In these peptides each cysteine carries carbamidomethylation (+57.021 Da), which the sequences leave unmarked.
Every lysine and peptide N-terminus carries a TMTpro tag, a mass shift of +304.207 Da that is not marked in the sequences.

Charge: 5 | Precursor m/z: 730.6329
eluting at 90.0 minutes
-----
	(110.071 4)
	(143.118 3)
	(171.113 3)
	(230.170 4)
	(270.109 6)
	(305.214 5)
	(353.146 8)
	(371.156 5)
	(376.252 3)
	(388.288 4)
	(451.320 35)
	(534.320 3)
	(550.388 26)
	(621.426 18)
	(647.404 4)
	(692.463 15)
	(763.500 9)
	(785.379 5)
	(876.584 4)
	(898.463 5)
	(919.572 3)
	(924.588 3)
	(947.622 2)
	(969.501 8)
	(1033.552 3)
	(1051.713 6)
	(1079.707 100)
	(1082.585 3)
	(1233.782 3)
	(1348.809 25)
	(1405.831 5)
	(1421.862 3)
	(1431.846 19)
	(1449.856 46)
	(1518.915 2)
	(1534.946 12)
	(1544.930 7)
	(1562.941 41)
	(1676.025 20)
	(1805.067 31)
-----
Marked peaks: 143.118: int. GI-CO, 171.113: int. GI, 270.109: int. PGD, 305.214: whole tag, 371.156: int. PGDT, 376.252: b1, 451.320: y1, 534.320: b3, 550.388: y2, 621.426: y3, 647.404: b4, 692.463: y4, 763.500: y5, 876.584: y6, 947.622: y7, 1051.713: a5, 1079.707: b5, 1233.782: b7, 1348.809: b8, 1421.862: a9, 1431.846: b9-H2O, 1449.856: b9, 1534.946: a10, 1544.930: b10-H2O, 1562.941: b10, 1676.025: b11, 1805.067: b12
Possible sequences:
  AGTLKPGDTIIEPTSGNTGIGLALAAAVK: very high
PTMs: only the fixed ones; Monoisotopic mass: 3648.1283 Da; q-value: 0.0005; Protein: Cystathionine beta-synthase (Cbs, P32232); Protein positions: 130-158; Organism: Rattus norvegicus

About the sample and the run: Sample organism: Rattus norvegicus. Peptides were produced with trypsin as the protease. For these measurements the instrument was Q Exactive HF.